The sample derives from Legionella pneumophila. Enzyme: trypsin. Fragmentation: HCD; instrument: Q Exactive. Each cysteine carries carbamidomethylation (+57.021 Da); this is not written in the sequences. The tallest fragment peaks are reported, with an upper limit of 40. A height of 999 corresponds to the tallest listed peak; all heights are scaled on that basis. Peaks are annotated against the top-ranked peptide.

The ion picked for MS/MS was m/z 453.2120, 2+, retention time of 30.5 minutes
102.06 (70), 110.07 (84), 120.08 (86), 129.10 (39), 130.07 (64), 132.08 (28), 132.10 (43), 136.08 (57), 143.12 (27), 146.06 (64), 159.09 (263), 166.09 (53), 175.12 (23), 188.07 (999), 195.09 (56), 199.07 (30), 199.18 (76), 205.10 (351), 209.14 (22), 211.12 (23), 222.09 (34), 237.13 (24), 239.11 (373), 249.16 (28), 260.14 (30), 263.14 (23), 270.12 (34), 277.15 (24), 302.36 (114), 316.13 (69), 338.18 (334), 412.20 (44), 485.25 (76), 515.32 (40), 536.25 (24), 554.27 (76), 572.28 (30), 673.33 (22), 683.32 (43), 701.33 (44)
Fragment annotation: 205.10: y1, 239.11: b2, 338.18: b3, 485.25: b4, 572.28: b5, 701.33: b6, 316.13: y2-18, 554.27: b5-18, 683.32: b6-18, 211.12: a2, 673.33: a6, 209.14: internal-HV-28, 237.13: internal-HV, 102.06: imm(E), 110.07: imm(H), 120.08: imm(F), 159.09: imm(W)
Leading candidate: THVFSEW, high
PTMs: none
Molecular formula: C43H56N10O12
Calculated monoisotopic mass: 904.4079 Da
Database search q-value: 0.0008
Protein: Succinate dehydrogenase flavoprotein subunit (sdhA, A0AAN5KTJ4)
Precursor neutral mass: 904.409 Da
Peptide ends: one end was not made by the enzyme
Residues whose order the peaks leave open: T1-H2